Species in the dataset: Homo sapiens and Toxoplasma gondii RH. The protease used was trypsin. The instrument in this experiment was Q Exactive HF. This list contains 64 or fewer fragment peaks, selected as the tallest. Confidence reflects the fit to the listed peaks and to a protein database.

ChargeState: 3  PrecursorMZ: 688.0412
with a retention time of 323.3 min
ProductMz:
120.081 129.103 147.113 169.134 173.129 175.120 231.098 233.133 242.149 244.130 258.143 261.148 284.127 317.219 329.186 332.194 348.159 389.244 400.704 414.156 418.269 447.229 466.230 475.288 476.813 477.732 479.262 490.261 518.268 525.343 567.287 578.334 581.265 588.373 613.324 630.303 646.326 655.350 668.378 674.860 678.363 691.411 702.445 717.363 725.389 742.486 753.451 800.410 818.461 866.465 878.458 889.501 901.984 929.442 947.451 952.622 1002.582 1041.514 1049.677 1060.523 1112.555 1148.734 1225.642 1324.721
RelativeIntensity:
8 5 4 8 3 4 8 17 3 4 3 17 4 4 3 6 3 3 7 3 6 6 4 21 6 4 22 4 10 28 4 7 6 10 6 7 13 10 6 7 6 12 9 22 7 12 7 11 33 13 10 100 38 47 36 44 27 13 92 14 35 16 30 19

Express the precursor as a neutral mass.
The neutral mass is 2061.102 Da, from (m/z − 1.00728) × 3.

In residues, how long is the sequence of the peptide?
20 amino acid residues.

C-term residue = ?
Lysine, symbol K.

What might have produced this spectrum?
VTM(+15.99)VAQATELLAETLGTVAK
Confidence: secure, 99%
Other contenders: n/a

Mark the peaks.
129.103 -> y1-H2O; 147.113 -> y1; 173.129 -> a2; 258.143 -> int GTV; 317.219 -> y3; 348.159 -> b3; 418.269 -> y4; 447.229 -> b4; 475.288 -> y5; 518.268 -> b5; 588.373 -> y6; 646.326 -> b6; 717.363 -> b7; 800.410 -> b8-H2O; 818.461 -> y8; 889.501 -> y9; 929.442 -> b9-H2O; 947.451 -> b9; 1002.582 -> y10; 1060.523 -> b10
Looks chimeric with: M(+15.99)LAEDELRDAVLLVFANK, charge 3, m/z 688.37; its peaks: 332.194 -> y3; 479.262 -> y4; 578.334 -> y5; 691.411 -> y6